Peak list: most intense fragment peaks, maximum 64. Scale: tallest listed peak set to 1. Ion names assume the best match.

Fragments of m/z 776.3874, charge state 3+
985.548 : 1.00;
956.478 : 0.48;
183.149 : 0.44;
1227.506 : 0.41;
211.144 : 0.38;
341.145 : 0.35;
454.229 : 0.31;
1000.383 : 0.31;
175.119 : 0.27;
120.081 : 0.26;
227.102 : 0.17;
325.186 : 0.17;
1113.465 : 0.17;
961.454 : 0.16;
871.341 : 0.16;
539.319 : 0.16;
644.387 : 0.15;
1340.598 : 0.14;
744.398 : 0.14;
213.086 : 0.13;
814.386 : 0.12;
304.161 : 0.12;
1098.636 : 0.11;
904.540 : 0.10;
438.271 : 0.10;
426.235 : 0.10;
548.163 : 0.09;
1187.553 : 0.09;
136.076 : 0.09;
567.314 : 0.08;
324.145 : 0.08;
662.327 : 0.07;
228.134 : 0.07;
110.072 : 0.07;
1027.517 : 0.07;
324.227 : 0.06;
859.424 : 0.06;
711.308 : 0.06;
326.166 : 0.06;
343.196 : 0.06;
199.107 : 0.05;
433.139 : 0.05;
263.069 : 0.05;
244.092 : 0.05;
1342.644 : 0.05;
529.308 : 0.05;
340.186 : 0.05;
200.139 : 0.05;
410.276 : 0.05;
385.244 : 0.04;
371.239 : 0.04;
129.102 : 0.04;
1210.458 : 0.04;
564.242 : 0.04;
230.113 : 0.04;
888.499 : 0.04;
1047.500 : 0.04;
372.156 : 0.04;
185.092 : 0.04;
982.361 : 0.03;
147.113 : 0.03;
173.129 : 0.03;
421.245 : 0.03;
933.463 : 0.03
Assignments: 175.119 [y1 +R], 371.239 [y3 +PV], 529.308 [y5 +SA], 744.398 [y7 +NT], 859.424 [y8 +D], 956.478 [y9 +P], 1027.517 [y10 +A], 324.145 [b2 +HW], 814.386 [b6], 961.454 [b7 +F], 1187.553 [b9 +PE], 933.463 [a7], 340.186 [int PEL], 110.072 [immonium H], 120.081 [immonium F]
Hits:
* HWLFTEFPELAPDNTSAPVR - firm
Mods: none | Error: +0.9 ppm | Bond coverage: 11 of 19 | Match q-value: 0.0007

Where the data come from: Species in the dataset: Spodoptera frugiperda and Trichoplusia ni. The sample: strain: Sf21; material: cells; extract: tryptic peptides, high pH reversed-phase prefractionated; method: MaxQuant Andromeda peak list, HCD FTMS. The protease here was trypsin. Where isotope peaks gave a fragment's charge, it was converted to its singly charged m/z.